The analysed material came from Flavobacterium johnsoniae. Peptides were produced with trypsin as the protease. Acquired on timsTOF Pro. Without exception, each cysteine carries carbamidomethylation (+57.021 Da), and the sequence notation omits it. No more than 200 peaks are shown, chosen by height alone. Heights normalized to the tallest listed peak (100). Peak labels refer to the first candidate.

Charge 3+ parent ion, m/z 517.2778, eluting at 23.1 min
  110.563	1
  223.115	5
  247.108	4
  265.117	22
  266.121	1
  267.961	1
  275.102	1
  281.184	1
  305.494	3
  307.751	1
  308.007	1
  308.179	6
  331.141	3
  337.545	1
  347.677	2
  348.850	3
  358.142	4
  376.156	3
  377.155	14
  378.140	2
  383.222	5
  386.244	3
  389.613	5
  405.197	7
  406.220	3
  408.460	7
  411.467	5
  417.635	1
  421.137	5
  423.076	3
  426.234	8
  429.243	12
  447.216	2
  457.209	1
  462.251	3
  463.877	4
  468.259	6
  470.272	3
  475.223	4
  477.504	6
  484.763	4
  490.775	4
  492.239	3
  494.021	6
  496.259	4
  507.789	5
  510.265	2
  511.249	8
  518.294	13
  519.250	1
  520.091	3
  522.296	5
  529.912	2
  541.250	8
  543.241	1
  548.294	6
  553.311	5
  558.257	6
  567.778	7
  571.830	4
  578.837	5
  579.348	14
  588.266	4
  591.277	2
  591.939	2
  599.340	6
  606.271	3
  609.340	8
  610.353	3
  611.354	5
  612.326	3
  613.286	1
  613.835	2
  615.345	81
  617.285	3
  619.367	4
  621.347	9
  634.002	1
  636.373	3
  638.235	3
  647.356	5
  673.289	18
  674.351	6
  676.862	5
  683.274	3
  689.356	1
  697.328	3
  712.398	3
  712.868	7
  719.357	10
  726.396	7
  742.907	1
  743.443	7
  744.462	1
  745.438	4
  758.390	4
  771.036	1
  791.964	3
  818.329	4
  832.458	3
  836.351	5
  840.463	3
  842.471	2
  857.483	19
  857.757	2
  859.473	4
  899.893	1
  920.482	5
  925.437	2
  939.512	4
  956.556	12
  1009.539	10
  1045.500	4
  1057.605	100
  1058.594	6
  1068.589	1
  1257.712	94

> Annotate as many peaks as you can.
615.345  y5
308.179  y5++
743.443  y6 +K
857.483  y7 +N
429.243  y7++
956.556  y8 +V
1057.605  y9 +T
578.837  y10++ +V
1257.712  y11 +T
840.463  y7-NH3
939.512  y8-NH3
470.272  y8-NH3++
275.102  b2-H2O
376.156  b3-H2O
475.223  b4-H2O
265.117  a2
266.121  a2 isotope

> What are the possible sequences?
EYTVTVNKPITER (99%)

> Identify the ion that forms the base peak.
At m/z 1057.605: y9, corresponding to the last 9 residues (TVNKPITER), charge 1+.

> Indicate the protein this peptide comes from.
Pseudouridine synthase (Q8RIU2), residues 134 to 146 (shared; other genes: 1).